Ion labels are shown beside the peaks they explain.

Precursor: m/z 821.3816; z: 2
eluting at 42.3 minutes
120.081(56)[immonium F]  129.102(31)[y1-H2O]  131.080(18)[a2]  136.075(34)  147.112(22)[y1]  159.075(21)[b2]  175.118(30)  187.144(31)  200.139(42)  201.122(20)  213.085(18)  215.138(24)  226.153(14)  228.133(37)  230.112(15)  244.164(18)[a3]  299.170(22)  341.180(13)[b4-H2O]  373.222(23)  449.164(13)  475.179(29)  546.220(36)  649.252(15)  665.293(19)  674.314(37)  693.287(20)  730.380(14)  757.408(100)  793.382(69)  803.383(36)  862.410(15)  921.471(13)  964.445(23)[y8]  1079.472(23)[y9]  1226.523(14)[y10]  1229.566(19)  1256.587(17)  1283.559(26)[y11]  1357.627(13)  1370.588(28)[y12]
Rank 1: SALSGFDTTIEEDEK
P(correct): 0.99
Modifications: none
Elemental formula: C69H108N16O30
Calculated mass: 1640.7417 Da
Precursor error: +4.2 ppm
Intensity explained: 27%
Residues whose order the peaks leave open: S1-A2, T8-E14

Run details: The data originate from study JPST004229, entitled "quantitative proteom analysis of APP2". Organism: Arabidopsis thaliana. The digestion used trypsin. Mass spectrometer Orbitrap Exploris 480, fragmentation HCD.